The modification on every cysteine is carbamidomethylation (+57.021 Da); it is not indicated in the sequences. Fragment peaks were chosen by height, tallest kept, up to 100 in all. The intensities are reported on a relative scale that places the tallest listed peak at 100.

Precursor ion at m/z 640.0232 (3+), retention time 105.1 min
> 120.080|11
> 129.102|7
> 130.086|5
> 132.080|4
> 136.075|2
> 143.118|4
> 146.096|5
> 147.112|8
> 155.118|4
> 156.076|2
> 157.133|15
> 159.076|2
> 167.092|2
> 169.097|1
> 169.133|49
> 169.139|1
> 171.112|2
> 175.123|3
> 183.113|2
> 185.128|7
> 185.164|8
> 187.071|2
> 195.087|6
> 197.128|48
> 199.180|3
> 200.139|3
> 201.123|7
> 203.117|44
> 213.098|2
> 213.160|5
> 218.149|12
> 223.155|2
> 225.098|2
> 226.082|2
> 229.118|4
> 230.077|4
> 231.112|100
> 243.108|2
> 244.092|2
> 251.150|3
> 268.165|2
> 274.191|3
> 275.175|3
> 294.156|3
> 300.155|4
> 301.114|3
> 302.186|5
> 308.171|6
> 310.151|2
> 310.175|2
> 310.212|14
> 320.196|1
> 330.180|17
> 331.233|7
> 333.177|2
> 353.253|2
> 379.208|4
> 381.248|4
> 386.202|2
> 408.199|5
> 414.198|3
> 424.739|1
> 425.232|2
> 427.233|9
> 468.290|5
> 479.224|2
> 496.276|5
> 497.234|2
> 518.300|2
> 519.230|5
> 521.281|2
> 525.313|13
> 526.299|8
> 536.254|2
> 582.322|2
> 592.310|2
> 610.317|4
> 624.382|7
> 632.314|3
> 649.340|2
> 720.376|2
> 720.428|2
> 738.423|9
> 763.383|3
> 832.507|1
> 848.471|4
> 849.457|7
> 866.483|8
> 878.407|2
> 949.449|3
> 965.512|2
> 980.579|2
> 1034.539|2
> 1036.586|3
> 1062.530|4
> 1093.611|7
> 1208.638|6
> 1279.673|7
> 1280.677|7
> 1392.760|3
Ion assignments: 147.112 (y1); 218.149 (y2); 331.233 (y3); 468.290 (y4); 525.313 (y5); 624.382 (y6); 738.423 (y7); 866.483 (y8); 1036.586 (y10); 1093.611 (y11); 1208.638 (y12); 1279.673 (y13); 1392.760 (y14); 231.112 (b2); 330.180 (b3); 427.233 (b4); 526.299 (b5); 129.102 (y1-H2O); 130.086 (y1-NH3); 200.139 (y2-H2O); 201.123 (y2-NH3); 849.457 (y8-NH3); 425.232 (y8-NH3++); 146.096 (a1); 203.117 (a2); 302.186 (a3); 143.118 (internal GI-CO); 157.133 (internal IA-CO); 159.076 (internal AD-CO); 167.092 (internal GH-CO); 169.133 (internal VP-CO); 171.112 (internal GI); 185.128 (internal IA); 185.164 (internal VI-CO); 187.071 (internal AD); 195.087 (internal GH); 197.128 (internal VP); 213.160 (internal VI); 223.155 (internal HI-CO); 230.077 (internal DGG); 243.108 (internal QN); 244.092 (internal ADG); 251.150 (internal HI); 294.156 (internal VGH); 300.155 (internal IAD); 301.114 (internal ADGG); 308.171 (internal GHI); 310.212 (internal PVI); 379.208 (internal GHIA); 381.248 (internal PVIA); 408.199 (internal NVGH); 496.276 (internal PVIAD); 120.080 (imm(F)); 1280.677 (y13 13C)
Plausible peptides:
#1 [+26.0157]-FGVPVIADGGIQNVGHIAK [good, 90%]
Mods: an acetaldehyde adduct on the N-terminus | Theoretical neutral mass: 1917.0472 Da | Error: +0.3 ppm | Explained intensity: 84% | Bonds covered: 16 of 18 | Protein match: Inosine-5'-monophosphate dehydrogenase 2 (IMPDH2, P12268) | Location: 357-375 | Taxon: Homo sapiens | Order not shown by the fragments: F1-G2, G10-I11

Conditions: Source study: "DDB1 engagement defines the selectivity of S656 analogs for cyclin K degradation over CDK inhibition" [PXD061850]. The sample analysed here came from Homo sapiens. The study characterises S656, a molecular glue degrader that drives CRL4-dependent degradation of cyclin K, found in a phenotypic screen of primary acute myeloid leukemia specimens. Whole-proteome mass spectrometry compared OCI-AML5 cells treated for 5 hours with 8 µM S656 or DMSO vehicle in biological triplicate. Recorded for this sample: strain: OCI-AML5; material: cells. Digestion enzyme: trypsin. Fragmentation: HCD; instrument: Q Exactive HF.